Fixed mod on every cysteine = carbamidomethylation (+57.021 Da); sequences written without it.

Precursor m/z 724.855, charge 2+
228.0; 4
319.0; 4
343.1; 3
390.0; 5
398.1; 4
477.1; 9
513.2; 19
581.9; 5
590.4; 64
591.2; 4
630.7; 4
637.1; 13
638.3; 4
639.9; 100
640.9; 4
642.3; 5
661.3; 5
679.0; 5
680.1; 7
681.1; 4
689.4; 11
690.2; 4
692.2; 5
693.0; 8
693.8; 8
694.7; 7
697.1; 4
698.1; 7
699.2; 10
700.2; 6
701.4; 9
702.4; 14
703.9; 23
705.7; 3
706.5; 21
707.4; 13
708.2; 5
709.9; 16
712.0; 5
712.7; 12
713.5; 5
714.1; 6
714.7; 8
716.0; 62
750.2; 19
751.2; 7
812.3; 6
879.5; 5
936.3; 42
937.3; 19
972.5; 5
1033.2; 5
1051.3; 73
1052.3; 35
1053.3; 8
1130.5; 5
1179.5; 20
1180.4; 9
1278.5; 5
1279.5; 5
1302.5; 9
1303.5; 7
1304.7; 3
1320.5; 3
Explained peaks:
y3 319.0
y4 390.0
y5 477.1
y6 637.1
y7 750.2
y9 936.3
y10 1051.3
y11 1179.5
y11²⁺ 590.4
y12 1278.5
y12²⁺ 639.9
y13²⁺ 689.4
b4 398.1
b5 513.2
b7 699.2
b8 812.3
b9 972.5
b11 1130.5
b13 1302.5
y10-H2O 1033.2
parent-H2O²⁺ 716.0
y6 13C 638.3
y7 13C 751.2
y9 13C 937.3
y10 13C 1052.3
y11 13C 1180.4
y12 13C 1279.5
b13 13C 1303.5
First choice: AVVKDGELCSAGDK, probability 99%
Order not shown by the fragments: G6-E7, G12-D13

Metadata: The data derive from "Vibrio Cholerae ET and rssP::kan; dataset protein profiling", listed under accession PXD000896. Sample organism: Vibrio cholerae. Sample conditions: strain: N16961 (El Tor O1); material: culture supernatant; genotype: rssP::kan (rhombosortase VC1981 insertion mutant); medium: LB broth; fraction: gel segment 10. Protease: trypsin. Recorded on LTQ Orbitrap Velos. The fragment scans are low resolution (about ±0.5 m/z).